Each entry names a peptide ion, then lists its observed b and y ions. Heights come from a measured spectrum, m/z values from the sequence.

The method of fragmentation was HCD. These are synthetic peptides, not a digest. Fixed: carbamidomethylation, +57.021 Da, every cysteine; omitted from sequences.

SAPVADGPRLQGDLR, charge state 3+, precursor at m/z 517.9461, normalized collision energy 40
159.076:11 <b2>
175.119:22 <y1>
256.129:3 <b3>
288.203:100 <y2>
429.251:2 <y7(2+)>
460.251:2 <y4>
477.778:1 <y8(2+)>
506.288:52 <y9(2+)>
563.802:3 <y10(2+)>
588.310:4 <y5>
599.320:34 <y11(2+)>
648.855:25 <y12(2+)>
697.381:12 <y13(2+)>
701.394:3 <y6>

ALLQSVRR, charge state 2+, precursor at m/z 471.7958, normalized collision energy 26
175.119:100 <y1>
185.128:53 <b2>
298.213:19 <b3>
379.735:56 <y6(2+)>
436.277:17 <y7(2+)>
645.379:13 <y5>
758.463:13 <y6>
768.473:68 <b7>

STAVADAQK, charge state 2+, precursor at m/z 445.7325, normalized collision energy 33
147.113:72 <y1>
189.087:53 <b2>
260.124:11 <b3>
275.171:27 <y2>
316.174:4 <y6(2+)>
346.208:39 <y3>
461.235:29 <y4>
532.273:100 <y5>
631.341:51 <y6>
702.378:98 <y7>
803.426:5 <y8>

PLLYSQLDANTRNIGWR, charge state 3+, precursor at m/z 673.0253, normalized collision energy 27
175.119:2 <y1>
211.144:48 <b2>
324.228:21 <b3>
418.220:1 <y3>
451.751:1 <y7(2+)>
487.292:4 <b4>
531.304:1 <y4>
544.291:17 <y9(2+)>
574.324:2 <b5>
601.805:5 <y10(2+)>
645.347:1 <y5>
658.347:8 <y11(2+)>
702.382:1 <b6>
722.376:9 <y12(2+)>
743.886:1 <b13(2+)>
765.892:51 <y13(2+)>
815.466:1 <b7>
847.424:79 <y14(2+)>
903.966:100 <y15(2+)>
930.493:2 <b8>
960.508:25 <y16(2+)>
1087.576:1 <y9>

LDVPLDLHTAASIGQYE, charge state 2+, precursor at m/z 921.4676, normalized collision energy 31
148.060:17 <y1>
229.118:40 <b2>
311.124:100 <y2>
328.187:8 <b3>
425.239:4 <b4>
439.182:3 <y3>
496.204:4 <y4>
538.324:1 <b5>
609.288:7 <y5>
617.327:3 <b12(2+)>
653.350:3 <b6>
696.320:3 <y6>
702.380:1 <b14(2+)>
757.878:1 <y14(2+)>
766.409:6 <b15(2+)>
807.412:1 <y15(2+)>
903.493:12 <b8>
1004.541:10 <b9>
1075.578:14 <b10>
1146.615:21 <b11>
1189.585:4 <y11>
1233.647:13 <b12>
1304.612:3 <y12>
1346.731:4 <b13>
1403.753:7 <b14>
1417.696:1 <y13>
1514.749:12 <y14>
1531.812:12 <b15>

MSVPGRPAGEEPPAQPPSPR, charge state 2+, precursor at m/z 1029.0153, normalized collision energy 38
175.119:5 <y1>
219.080:9 <b2>
272.172:10 <y2>
456.257:2 <y4>
553.309:40 <y5>
556.264:3 <b11(2+)>
628.324:25 <b6>
681.368:3 <y6>
715.357:3 <y14(2+)>
870.445:22 <y17(2+)>
946.510:100 <y9>
982.477:17 <b10>
1075.553:11 <y10>
1111.520:41 <b11>
1261.617:4 <y12>
1376.663:4 <b14>
1429.707:40 <y14>
1504.721:19 <b15>